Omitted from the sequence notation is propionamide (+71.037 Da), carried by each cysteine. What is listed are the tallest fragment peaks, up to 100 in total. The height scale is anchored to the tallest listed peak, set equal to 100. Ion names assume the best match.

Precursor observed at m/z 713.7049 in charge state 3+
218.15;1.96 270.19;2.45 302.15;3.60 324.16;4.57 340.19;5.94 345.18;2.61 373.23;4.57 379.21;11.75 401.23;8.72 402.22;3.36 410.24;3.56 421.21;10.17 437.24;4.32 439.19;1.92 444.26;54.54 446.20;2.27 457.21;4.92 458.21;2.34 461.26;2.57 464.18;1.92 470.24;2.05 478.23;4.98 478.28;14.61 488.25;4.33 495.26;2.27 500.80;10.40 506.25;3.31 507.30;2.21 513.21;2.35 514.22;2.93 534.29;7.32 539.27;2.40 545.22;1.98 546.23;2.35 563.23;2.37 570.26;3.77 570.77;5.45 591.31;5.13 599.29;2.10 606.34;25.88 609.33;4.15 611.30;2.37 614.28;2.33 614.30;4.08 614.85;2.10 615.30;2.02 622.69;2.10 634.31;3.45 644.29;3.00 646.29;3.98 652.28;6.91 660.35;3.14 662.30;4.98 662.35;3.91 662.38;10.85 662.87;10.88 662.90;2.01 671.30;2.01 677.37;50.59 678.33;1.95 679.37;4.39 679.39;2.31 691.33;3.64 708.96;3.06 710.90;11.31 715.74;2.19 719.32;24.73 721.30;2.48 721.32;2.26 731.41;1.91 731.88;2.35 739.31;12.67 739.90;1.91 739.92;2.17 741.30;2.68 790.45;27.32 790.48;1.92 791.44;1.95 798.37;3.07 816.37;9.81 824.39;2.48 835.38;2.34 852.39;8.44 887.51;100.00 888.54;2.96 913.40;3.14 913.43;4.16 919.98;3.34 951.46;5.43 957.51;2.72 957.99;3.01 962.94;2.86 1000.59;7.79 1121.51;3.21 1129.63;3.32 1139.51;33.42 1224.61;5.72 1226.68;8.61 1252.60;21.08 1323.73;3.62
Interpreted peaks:
b3	302.15
int(PEL)	340.19
a4	373.23
y3	379.21
b4	401.23
int(PLAQ)	410.24
int(PPPE)	421.21
int(PPEL)	437.24
y8++	444.26
y4-NH3	461.26
b5-H2O	470.24
y4	478.28
b5	488.25
y9++	500.80
int(PPPEL)	534.29
y5	606.34
a6	634.31
b6-H2O	644.29
y6-NH3	660.35
b6	662.30
y12++	662.38
y12++ iso1	662.87
y6	677.37
a7	691.33
y13++	710.90
b7	719.32
y7	790.45
b8-H2O	798.37
b8	816.37
y8	887.51
b9	913.43
y9	1000.59
b11-H2O	1121.51
y10	1129.63
b11	1139.51
a12	1224.61
y11	1226.68
b12	1252.60
y12	1323.73
Leading candidate: MGLVSCGPPPELPLAQVFGR - 99%
PTMs: only the fixed ones
Formula: C96H155N25O26S2
Theoretical neutral mass: 2138.1017 Da
Mass error: -4.1 ppm
Bond coverage: 15 of 19
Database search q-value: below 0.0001
From protein: Brevican core protein (BCAN, Q96GW7)
Location: 810-829
Measured neutral mass: 2138.093 Da
Order taken from the database: M1-L3, F18-R20

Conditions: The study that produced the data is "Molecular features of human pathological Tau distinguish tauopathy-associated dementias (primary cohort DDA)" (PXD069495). The origin of the sample is Homo sapiens. Experimental condition: material: cerebral cortex; clinical group: chronic traumatic encephalopathy; extract: sarkosyl-insoluble fraction. Digested with trypsin. Instrument for these spectra: timsTOF Pro.